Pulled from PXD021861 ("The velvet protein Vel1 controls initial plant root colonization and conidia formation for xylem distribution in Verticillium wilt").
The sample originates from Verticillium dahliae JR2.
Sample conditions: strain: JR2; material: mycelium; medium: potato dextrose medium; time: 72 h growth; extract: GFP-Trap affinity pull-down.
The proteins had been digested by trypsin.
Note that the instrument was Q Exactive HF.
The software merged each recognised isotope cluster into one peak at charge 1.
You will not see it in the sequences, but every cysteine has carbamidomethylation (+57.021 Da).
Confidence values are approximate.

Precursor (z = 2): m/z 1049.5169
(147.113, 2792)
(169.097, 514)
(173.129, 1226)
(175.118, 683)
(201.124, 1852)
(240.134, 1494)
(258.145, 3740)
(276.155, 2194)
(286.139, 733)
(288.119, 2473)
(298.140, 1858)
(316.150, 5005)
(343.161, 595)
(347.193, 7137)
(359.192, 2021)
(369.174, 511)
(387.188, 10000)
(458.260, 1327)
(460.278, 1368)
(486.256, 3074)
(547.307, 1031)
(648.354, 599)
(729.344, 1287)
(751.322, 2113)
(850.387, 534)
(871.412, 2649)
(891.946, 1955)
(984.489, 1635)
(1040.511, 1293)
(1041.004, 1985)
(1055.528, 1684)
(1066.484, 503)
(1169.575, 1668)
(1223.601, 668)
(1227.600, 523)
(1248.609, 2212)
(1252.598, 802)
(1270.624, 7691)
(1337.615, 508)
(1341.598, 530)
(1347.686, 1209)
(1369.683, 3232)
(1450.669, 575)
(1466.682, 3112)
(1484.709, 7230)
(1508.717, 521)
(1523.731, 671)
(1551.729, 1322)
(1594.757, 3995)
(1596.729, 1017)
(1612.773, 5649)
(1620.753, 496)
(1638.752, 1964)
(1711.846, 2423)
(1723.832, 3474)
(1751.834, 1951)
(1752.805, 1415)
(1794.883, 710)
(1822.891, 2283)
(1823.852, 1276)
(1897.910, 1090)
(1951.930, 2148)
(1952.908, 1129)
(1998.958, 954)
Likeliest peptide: unidentified
Neutral mass: 2097.019 Da